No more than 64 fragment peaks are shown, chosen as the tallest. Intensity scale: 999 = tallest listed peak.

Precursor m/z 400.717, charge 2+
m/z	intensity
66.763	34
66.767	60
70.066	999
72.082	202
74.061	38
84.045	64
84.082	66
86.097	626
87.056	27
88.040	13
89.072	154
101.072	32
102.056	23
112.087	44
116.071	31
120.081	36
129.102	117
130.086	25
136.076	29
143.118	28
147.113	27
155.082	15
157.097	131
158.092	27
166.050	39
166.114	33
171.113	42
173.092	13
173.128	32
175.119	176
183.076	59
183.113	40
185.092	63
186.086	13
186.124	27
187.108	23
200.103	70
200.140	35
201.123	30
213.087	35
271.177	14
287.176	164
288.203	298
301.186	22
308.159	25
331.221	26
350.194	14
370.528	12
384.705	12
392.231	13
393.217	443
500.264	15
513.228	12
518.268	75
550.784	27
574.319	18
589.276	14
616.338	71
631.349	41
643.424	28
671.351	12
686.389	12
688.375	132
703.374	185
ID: TAPNEIR (outside chance)
Annotation: 175.119: y1; 288.203: y2; 350.194: y6++; 173.092: b2; 513.228: b5; 158.092: y1-NH3; 271.177: y2-NH3; 155.082: b2-H2O; 74.061: a1; 70.066: imm(P); 84.045: imm(E-H2O); 86.097: imm(L/I); 87.056: imm(N); 102.056: imm(E); 112.087: imm(R-NH3)

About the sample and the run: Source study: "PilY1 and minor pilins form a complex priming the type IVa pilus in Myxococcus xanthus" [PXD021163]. Sample: Myxococcus xanthus DK 1622. Sample details: strain: DK1622 derivative. Proteolysis was carried out with trypsin. Measurements were performed with Q Exactive as the instrument.